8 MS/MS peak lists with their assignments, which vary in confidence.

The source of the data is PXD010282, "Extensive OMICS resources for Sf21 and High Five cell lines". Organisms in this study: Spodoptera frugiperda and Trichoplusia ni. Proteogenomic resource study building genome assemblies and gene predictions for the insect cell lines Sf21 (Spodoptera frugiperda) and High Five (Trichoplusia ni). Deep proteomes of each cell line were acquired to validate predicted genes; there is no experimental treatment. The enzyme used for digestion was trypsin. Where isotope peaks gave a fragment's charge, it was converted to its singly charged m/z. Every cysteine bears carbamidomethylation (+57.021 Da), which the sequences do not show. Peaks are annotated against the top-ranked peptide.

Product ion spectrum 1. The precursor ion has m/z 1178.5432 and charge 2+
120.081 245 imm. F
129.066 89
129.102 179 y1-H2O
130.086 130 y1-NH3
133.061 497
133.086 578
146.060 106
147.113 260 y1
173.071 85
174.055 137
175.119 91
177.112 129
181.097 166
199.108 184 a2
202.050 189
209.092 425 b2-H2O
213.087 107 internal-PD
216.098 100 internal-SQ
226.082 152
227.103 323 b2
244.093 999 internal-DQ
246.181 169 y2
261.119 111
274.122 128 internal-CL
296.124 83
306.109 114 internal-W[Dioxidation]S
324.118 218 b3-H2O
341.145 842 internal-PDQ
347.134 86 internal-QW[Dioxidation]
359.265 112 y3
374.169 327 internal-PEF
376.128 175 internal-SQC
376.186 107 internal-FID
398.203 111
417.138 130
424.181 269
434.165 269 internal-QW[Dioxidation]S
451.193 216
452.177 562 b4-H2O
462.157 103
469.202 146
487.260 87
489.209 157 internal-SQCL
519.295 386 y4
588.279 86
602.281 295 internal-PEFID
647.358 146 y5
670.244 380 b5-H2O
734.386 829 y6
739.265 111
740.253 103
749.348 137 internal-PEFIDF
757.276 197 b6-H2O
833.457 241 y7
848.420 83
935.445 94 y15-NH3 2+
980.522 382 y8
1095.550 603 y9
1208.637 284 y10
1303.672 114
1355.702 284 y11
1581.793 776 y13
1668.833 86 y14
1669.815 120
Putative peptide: EPDQW[Dioxidation]SPEFIDFVSQCLVK (0.90)
Molecular formula: C106H154N24O35S
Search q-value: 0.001
Order not shown by the fragments: E1-P2, D3-W5, P7-E8

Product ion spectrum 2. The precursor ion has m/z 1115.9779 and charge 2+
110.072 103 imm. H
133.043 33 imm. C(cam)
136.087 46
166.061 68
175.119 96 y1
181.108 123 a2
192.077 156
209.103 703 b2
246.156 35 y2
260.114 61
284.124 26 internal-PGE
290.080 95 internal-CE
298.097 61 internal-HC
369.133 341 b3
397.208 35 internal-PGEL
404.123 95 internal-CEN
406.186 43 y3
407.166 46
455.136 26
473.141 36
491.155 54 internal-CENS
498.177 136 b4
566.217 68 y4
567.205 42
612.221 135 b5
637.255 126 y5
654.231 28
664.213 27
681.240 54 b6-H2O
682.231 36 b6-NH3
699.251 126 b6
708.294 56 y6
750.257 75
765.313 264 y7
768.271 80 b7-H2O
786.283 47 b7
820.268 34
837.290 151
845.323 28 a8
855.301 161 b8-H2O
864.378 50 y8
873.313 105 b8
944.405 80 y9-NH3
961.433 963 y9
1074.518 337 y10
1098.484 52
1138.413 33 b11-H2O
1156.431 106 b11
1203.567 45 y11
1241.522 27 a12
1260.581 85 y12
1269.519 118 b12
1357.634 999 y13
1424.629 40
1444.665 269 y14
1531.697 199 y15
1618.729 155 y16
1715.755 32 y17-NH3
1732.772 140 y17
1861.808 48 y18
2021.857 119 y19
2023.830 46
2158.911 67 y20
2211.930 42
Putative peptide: AHCENSSSPGELPVGAACCAR via the M+1 peak (0.99)
Molecular formula: C87H140N30O33S3
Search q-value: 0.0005
Order not shown by the fragments: none

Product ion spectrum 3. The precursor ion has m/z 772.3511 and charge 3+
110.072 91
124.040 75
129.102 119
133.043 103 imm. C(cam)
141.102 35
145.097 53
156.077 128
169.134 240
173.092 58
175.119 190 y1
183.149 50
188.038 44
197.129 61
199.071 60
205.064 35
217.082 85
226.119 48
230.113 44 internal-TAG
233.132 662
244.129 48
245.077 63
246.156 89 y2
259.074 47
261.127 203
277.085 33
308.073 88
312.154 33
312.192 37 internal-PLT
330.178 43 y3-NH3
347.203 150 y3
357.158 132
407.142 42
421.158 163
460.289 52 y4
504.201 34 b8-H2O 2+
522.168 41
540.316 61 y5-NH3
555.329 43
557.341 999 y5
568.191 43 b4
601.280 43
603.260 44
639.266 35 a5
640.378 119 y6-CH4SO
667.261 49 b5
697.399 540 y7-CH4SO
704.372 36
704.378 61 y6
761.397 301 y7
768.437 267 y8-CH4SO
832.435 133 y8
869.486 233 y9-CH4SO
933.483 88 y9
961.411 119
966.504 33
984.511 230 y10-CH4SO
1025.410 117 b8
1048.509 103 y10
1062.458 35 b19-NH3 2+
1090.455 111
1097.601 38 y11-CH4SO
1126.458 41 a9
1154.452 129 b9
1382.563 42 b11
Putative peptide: MLCM[Dioxidation]VDKDELDTAGM[Oxidation]PLTAR (0.70); M[Dioxidation]LCMVDKDELDTAGM[Oxidation]PLTAR (0.15)

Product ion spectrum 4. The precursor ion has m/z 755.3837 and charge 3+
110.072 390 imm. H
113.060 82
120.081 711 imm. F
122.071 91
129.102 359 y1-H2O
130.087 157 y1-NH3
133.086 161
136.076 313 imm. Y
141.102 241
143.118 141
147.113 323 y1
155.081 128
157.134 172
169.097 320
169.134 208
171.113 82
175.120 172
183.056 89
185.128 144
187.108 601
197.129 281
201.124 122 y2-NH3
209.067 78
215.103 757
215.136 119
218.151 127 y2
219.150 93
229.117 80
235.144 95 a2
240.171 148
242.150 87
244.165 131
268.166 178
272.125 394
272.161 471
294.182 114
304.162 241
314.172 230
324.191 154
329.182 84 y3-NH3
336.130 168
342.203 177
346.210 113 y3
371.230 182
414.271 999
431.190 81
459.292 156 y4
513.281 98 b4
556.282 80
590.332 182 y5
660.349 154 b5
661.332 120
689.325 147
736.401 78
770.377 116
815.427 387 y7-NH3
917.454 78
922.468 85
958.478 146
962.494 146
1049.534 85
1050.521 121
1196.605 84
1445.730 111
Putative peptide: VYLHFPSN[Deamidated]LTEEELMLQAK via the M+1 peak (0.60); VYLHFPSNLTEEELMLQAK via the M+2 peak (0.25)

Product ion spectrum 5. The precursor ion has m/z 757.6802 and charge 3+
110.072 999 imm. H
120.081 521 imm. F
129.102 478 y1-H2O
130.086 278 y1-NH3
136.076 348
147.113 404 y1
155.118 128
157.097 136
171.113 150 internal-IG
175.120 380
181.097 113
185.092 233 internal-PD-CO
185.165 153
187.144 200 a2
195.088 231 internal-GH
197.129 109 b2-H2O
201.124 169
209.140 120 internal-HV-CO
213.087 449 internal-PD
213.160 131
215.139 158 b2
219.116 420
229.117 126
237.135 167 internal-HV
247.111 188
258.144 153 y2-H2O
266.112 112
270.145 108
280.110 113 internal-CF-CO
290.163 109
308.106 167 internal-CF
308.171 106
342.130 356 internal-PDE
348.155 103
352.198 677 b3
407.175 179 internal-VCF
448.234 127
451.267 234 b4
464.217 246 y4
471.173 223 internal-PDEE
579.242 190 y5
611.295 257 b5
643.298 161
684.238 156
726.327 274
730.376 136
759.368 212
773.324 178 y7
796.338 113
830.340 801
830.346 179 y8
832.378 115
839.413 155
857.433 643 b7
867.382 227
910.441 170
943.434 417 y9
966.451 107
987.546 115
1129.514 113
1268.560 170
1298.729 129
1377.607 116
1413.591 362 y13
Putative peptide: TLHVCFVPDEEIGGHDGMEK via the M+1 peak (0.99)
Molecular formula: C97H148N26O33S2
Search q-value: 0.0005
Order not shown by the fragments: T1-L2, F6-V7, P8-E11, G14-H15, G17-E19

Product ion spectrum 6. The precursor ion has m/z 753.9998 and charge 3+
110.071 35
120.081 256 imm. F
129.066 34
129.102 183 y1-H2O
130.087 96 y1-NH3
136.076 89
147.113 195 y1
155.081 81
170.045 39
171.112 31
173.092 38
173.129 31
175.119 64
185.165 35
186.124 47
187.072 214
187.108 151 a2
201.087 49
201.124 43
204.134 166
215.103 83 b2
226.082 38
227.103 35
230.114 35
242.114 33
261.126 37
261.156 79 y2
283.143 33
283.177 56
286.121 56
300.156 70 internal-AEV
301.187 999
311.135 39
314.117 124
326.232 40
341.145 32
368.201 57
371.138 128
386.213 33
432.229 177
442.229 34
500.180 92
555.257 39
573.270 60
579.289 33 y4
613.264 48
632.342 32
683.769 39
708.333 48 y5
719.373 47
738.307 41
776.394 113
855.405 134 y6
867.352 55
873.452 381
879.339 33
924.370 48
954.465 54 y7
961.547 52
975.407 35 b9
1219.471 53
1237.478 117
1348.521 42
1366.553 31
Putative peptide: DVLGM[Oxidation]EQGEMAEVFEQW[Trp->Kynurenin]NK (0.35); DVLGMEQGEM[Oxidation]AEVFEQW[Trp->Kynurenin]NK (0.05)

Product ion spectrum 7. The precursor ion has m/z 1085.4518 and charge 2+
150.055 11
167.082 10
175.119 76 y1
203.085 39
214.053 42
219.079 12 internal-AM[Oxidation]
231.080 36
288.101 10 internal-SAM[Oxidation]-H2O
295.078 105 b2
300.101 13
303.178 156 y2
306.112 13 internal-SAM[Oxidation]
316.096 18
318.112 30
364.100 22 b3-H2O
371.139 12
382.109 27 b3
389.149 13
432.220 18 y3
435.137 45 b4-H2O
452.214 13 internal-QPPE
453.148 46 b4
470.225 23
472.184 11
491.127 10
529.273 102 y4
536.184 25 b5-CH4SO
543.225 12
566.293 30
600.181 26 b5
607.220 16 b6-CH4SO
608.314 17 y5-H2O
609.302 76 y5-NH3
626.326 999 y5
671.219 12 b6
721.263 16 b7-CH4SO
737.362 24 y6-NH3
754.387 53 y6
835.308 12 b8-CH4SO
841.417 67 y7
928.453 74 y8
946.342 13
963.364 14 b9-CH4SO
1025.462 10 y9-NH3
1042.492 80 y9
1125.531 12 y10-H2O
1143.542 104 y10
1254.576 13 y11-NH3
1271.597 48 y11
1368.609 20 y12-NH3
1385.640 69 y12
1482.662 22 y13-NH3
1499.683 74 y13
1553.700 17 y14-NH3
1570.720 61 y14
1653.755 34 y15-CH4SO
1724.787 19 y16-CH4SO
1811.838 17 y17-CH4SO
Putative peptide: MM[Dioxidation]SAM[Oxidation]ANNQTNSSQPPEQR (0.60); M[Dioxidation]MSAM[Oxidation]ANNQTNSSQPPEQR (0.30)

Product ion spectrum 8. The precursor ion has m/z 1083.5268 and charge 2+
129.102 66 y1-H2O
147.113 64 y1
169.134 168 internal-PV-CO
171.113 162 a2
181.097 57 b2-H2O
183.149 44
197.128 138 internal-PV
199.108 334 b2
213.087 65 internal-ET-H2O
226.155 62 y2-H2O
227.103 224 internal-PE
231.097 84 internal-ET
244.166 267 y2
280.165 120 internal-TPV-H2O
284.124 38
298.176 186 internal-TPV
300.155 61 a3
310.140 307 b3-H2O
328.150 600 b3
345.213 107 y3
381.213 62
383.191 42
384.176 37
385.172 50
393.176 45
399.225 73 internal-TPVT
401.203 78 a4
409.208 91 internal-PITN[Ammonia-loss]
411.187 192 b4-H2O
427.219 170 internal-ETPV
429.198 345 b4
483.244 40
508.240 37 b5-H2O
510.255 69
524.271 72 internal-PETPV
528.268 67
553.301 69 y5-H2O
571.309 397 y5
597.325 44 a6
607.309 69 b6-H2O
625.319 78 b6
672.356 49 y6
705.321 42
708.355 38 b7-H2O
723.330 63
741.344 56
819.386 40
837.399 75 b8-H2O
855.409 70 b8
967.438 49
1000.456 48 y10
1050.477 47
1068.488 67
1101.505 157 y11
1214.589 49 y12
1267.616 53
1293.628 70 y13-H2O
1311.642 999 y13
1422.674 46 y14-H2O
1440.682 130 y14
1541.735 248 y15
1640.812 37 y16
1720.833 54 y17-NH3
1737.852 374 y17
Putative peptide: TPETPVTEPITN[Ammonia-loss]GSSTPETPK (0.70)